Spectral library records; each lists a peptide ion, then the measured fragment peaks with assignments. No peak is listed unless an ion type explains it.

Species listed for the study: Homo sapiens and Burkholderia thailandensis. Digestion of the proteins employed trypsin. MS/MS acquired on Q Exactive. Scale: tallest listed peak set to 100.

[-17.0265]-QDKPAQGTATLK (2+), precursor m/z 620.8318
129.102   100 [y1-H2O]; 130.087   10 [y1-NH3];
131.082   6 [int. GT-CO]; 147.113   29 [y1];
159.076   3 [int. GT]; 169.098   4 [int. PA];
242.187   3 [y2-H2O]; 244.129   5 [int. DK];
260.198   9 [y2]; 297.156   5 [int. PAQ];
337.149   12 [b3-H2O]; 355.162   7 [b3];
361.246   7 [y3]; 432.285   5 [y4];
443.754   7 [y9++]; 452.215   5 [b4];
498.792   3 [y10-H2O++]; 507.801   9 [y10++];
523.254   7 [b5]; 590.354   21 [y6];
611.825   8 [precursor-H2O++]; 634.288   6 [b6-NH3];
700.395   3 [y7-H2O]; 701.385   7 [y7-NH3];
718.410   7 [y7]; 789.451   13 [y8];
868.495   4 [y9-H2O]; 886.501   56 [y9];
963.450   9 [b10-H2O]; 981.468   7 [b10]
How sure: very strong

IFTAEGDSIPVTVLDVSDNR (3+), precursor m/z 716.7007
120.081   22 [immonium F]; 169.134   30 [int. PV-CO];
173.092   6 [int. TA]; 173.129   25 [int. SI-CO];
175.119   17 [y1]; 187.108   9 [int. VS];
197.129   32 [int. PV]; 201.124   27 [int. SI];
229.118   5 [int. LD]; 233.165   27 [a2];
261.160   23 [b2]; 272.135   9 [y2-NH3];
280.166   60 [int. SIP-H2O]; 282.181   8 [int. VTV-H2O];
289.162   65 [y2]; 298.176   25 [int. SIP];
300.191   5 [int. VTV]; 314.207   12 [int. TVL];
328.186   5 [int. VLD]; 362.207   7 [b3];
404.189   13 [y3]; 415.231   6 [b4-H2O];
449.204   6 [int. FTAE]; 491.222   43 [y4];
562.288   8 [b5]; 590.290   67 [y5];
598.813   7 [y11-H2O++]; 607.824   12 [y11++];
625.356   7 [int. PVTVLD]; 705.316   100 [y6];
734.337   7 [b7]; 803.357   28 [b8-H2O];
818.401   96 [y7]; 821.362   13 [b8];
916.442   36 [b9-H2O]; 934.454   21 [b9];
1018.519   55 [y9]; 1130.575   5 [b11];
1197.618   6 [y11-NH3]; 1213.615   5 [b12-H2O];
1214.636   35 [y11]
How sure: very strong

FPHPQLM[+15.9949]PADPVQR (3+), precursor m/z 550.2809
101.071   2 [immonium Q]; 110.072   9 [immonium H];
120.081   25 [immonium F]; 141.102   7 [int. PA-CO];
169.098   6 [int. PA]; 169.133   3 [int. PV-CO];
175.119   11 [y1]; 197.129   3 [int. PV];
217.134   2 [a2]; 226.119   3 [int. PQ];
235.120   6 [int. PH]; 245.096   2 [int. M[+15.9949]P];
245.129   3 [b2]; 250.153   8 [y4++];
261.127   2 [int. LM[+15.9949]]; 284.124   18 [int. PAD];
286.153   5 [y2-NH3]; 303.178   3 [y2];
304.154   4 [b5++]; 312.155   2 [int. DPV];
325.186   2 [int. PVQ]; 339.201   3 [int. PQL];
360.697   10 [b6++]; 363.175   2 [int. HPQ];
382.188   6 [b3]; 391.711   12 [y7++];
434.212   16 [b7++]; 476.261   4 [int. HPQL];
482.273   3 [y4-NH3]; 486.238   4 [int. PQLM[+15.9949]];
499.299   100 [y4]; 573.314   3 [int. PHPQL];
597.302   2 [y5-NH3]; 607.297   9 [b5];
614.326   27 [y5]; 685.363   5 [y6];
692.391   4 [a6]; 720.381   30 [b6];
782.415   41 [y7]; 803.426   4 [b7-CH4SO];
867.419   20 [b7]
How sure: very strong

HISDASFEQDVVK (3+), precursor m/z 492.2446
101.072   3 [immonium Q]; 102.055   10 [immonium E];
110.072   16 [immonium H]; 120.081   100 [immonium F];
129.102   6 [y1-H2O]; 130.086   9 [y1-NH3];
147.113   17 [y1]; 171.149   2 [int. VV-CO];
187.107   2 [int. DV-CO]; 199.145   3 [int. VV];
207.113   9 [int. SF-CO]; 215.103   2 [int. DV];
223.155   19 [a2]; 228.171   1 [y2-H2O];
235.108   2 [int. SF]; 244.093   5 [int. QD];
246.181   13 [y2]; 249.123   6 [int. FE-CO];
251.150   26 [b2]; 277.118   5 [int. FE];
297.137   3 [b6-H2O++]; 306.145   2 [b6++];
320.172   1 [b3-H2O]; 338.181   3 [b3];
343.161   5 [int. QDV]; 345.250   6 [y3];
355.125   10 [int. EQD-H2O]; 373.135   4 [int. EQD];
424.219   2 [y7-NH3++]; 432.726   3 [y7++];
435.199   2 [b4-H2O]; 444.201   2 [b8++];
453.210   17 [b4]; 460.277   8 [y4];
472.204   4 [int. EQDV]; 496.251   5 [a5];
506.235   3 [b5-H2O]; 520.202   2 [int. FEQD];
524.247   22 [b5]; 570.326   4 [y5-H2O];
571.313   9 [y5-NH3]; 583.284   3 [a6];
588.335   19 [y5]; 593.268   28 [b6-H2O];
611.279   19 [b6]; 699.367   10 [y6-H2O];
700.357   4 [y6-NH3]; 717.377   32 [y6];
730.349   1 [a7]; 740.334   5 [b7-H2O];
758.346   5 [b7]; 864.447   13 [y7];
887.396   2 [b8]; 951.472   2 [y8];
1130.467   2 [b10]; 1131.478   2 [b10 isotope]
How sure: very strong

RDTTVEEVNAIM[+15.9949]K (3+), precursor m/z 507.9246
102.055   88 [immonium E]; 129.102   48 [y1-H2O];
130.087   13 [y1-NH3]; 147.113   29 [y1];
158.092   8 [int. NA-CO]; 183.113   13 [int. TV-H2O];
186.087   13 [int. NA]; 201.124   12 [int. TV];
211.108   5 [int. VE-H2O]; 214.120   11 [int. VN];
229.119   7 [int. VE]; 230.150   19 [y2-CH4SO];
231.097   7 [int. EE-CO]; 241.082   19 [int. EE-H2O];
259.092   19 [int. EE]; 261.126   5 [int. IM[+15.9949]];
272.134   7 [b2]; 276.137   6 [y2-H2O];
278.148   5 [b5-H2O++]; 285.156   9 [int. VNA];
294.148   54 [y2]; 299.173   12 [int. NAI];
343.234   11 [y3-CH4SO]; 346.194   5 [y6++];
351.674   6 [b6++]; 373.183   7 [b3];
402.204   6 [y7-NH3++]; 407.232   28 [y3];
414.199   6 [int. EVNA]; 414.272   15 [y4-CH4SO];
416.195   5 [b7++]; 456.220   41 [b4-H2O];
474.231   93 [b4]; 478.269   30 [y4];
528.316   38 [y5-CH4SO]; 545.305   42 [a5];
555.290   5 [b5-H2O]; 558.269   7 [b10++];
573.299   100 [b5]; 575.291   19 [y10++];
592.312   65 [y5]; 627.381   16 [y6-CH4SO];
674.348   16 [y6-NH3]; 691.381   25 [y6];
702.342   78 [b6]; 756.427   14 [y7-CH4SO];
802.408   5 [y7-H2O]; 803.392   25 [y7-NH3];
813.370   5 [b7-H2O]; 820.423   20 [y7];
831.384   97 [b7]; 930.457   8 [b8];
931.455   12 [y8-H2O]; 949.463   13 [y8]
How sure: very strong